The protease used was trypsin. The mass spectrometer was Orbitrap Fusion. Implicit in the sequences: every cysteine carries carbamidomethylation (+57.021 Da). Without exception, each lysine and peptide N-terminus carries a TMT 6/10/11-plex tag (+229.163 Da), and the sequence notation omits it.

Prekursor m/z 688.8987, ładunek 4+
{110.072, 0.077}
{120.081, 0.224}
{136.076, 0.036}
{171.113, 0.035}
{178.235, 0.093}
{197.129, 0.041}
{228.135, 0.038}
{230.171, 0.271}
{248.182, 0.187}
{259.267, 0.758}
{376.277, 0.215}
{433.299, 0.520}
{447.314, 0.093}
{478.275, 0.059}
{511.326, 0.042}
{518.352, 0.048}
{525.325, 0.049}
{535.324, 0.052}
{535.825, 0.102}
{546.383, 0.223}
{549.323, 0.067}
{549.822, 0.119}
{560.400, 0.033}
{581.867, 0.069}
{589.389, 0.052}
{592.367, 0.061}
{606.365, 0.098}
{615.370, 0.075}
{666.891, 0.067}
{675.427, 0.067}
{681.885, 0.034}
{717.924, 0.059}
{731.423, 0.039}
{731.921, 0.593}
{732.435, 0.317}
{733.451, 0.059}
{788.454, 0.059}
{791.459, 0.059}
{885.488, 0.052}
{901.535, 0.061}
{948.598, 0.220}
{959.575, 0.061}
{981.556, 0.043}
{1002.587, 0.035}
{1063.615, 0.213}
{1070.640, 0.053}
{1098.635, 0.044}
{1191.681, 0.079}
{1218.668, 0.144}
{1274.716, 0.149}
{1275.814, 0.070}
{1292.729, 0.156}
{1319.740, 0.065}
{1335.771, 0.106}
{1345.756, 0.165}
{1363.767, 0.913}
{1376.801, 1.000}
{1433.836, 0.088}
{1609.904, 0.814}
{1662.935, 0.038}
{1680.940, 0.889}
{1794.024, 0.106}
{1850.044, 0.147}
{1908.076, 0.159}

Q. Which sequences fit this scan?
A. FVKN[Deamidated]DQTAVFALGGLGEIGK
Posterior probability: 95%

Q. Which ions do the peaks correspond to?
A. {"y1 +K": 376.277, "y2 +G": 433.299, "y3 +I": 546.383, "y4 +E": 675.427, "y8": 959.575, "b4": 948.598, "b5 +D": 1063.615, "b6 +Q": 1191.681, "b7 +T": 1292.729, "b8 +A": 1363.767, "b9++ +V": 731.921, "b10 +F": 1609.904, "b11 +A": 1680.940, "b12 +L": 1794.024, "b14 +GG": 1908.076, "b7-H2O": 1274.716, "b8-H2O": 1345.756, "b11-H2O": 1662.935, "a8": 1335.771, "precursor++": 1376.801, "int(AV)": 171.113, "int(LGG)": 228.135, "imm. F": 120.081, "cleaved tag": 230.171}

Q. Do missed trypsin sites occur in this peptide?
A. 1; cleavage was missed after K3.

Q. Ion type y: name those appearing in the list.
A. y1, y2, y3, y4 and y8.